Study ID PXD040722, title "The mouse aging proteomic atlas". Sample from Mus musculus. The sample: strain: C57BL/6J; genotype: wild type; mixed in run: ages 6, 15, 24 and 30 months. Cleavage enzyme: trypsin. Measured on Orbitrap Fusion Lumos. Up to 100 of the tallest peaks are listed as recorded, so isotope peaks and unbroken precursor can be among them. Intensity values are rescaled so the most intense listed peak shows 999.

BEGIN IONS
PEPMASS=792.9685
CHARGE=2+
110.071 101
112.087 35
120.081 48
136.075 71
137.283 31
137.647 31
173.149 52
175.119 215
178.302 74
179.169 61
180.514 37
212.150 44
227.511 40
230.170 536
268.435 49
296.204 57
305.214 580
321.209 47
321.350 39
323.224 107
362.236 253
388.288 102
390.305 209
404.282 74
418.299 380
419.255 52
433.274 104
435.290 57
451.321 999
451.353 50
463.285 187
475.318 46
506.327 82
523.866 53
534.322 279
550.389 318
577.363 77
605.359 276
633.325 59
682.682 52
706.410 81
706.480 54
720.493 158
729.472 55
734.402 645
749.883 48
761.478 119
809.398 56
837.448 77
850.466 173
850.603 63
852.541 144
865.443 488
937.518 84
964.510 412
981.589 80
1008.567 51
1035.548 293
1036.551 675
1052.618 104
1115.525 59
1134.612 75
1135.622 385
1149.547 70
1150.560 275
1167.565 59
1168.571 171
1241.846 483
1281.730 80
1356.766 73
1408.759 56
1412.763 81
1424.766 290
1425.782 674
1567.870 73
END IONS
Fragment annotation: 451.321 y1; 550.389 y2; 720.493 y4; 362.236 b1; 463.285 b2; 534.322 b3; 605.359 b4; 734.402 b5; 865.443 b6; 964.510 b7; 1035.548 b8; 1134.612 b9; 435.290 a2; 506.327 a3; 577.363 a4; 706.410 a5; 837.448 a6; 305.214 intact tag
Interpretation: (tmtpro)-GTAAEMVAVK(tmtpro) 99%
PTMs: a TMTpro tag on the N-terminus and a TMTpro tag on K10; Elemental formula: C57[13C]14H123N13[15N]4O20S; Calculated mass: 1583.9202 Da; Mass error: +1.4 ppm; Backbone bonds with an ion: 9 of 9; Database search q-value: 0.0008; Protein: Sec1 family domain-containing protein 1 (Scfd1, Q8BRF7); Position in protein: 212-221; Neutral mass: 1583.922 Da